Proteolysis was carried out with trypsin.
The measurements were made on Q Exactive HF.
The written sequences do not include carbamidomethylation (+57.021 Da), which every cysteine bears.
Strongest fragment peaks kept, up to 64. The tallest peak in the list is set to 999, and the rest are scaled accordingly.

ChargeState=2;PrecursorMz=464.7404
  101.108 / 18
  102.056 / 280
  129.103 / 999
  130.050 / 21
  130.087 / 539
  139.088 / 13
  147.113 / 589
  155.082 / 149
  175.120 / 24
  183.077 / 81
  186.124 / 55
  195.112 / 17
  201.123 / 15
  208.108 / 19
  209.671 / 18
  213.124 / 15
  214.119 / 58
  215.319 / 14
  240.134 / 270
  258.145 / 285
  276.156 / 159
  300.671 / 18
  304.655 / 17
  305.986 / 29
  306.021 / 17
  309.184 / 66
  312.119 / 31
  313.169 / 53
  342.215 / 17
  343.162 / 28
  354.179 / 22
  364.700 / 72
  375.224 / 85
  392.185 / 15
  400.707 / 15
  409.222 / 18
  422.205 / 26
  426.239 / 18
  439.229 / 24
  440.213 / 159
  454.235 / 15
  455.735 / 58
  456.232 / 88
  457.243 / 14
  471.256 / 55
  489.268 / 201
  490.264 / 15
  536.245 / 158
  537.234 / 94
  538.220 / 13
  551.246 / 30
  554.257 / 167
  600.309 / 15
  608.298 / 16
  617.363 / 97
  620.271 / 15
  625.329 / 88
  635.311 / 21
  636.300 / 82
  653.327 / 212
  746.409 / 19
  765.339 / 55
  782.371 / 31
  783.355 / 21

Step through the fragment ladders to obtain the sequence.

For the precursor at m/z 464.7404 in charge state 2+, the neutral mass is 927.466 Da.

From a start of water plus a proton (19.018), the y ions read from the C-terminal end:
y1 147.113: +128.095 = K
y2 276.156: +129.043 = E
y3 375.224: +99.068 = V
y4 489.268: +114.044 = N
y5 617.363: +128.095 = K
y6 746.409: +129.046 = E
Last y ion to whole peptide (MH+): 182.06 = an unresolved gap

From the N-terminus, the b series, with one proton (1.007) as its origin:
b ion 183.077: +182.070 = an unresolved gap
b ion 312.119: +129.042 = E
b ion 440.213: +128.094 = K
b ion 554.257: +114.044 = N
b ion 653.327: +99.070 = V
b ion 782.371: +129.044 = E
Gap between the last b ion and the whole peptide (MH+, less water): 128.09 = K

What the steps support is [182.070]EKNVEK; they leave the rest open.

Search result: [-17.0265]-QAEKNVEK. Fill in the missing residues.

182.070 = [-17.0265]-QA (calculated 182.069)
Whole peptide: calculated 927.466 Da, measured 927.466.

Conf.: firm, 99%
Fragment assignments:
101.108 → immonium K
102.056 → immonium E
129.103 → y1-H2O
130.087 → y1-NH3
147.113 → y1
155.082 → a2
183.077 → b2
186.124 → int. NV-CO
214.119 → int. NV
258.145 → y2-H2O
276.156 → y2
300.671 → y5-NH3++
309.184 → y5++
312.119 → b3
342.215 → int. KNV
343.162 → int. NVE
364.700 → y6-H2O++
375.224 → y3
400.707 → y7-NH3++
409.222 → y7++
422.205 → b4-H2O
440.213 → b4
455.735 → precursor-H2O++
456.232 → precursor-NH3++
471.256 → y4-H2O
489.268 → y4
536.245 → b5-H2O
537.234 → b5-NH3
554.257 → b5
617.363 → y5
625.329 → a6
635.311 → b6-H2O
636.300 → b6-NH3
653.327 → b6
746.409 → y6
765.339 → b7-NH3
782.371 → b7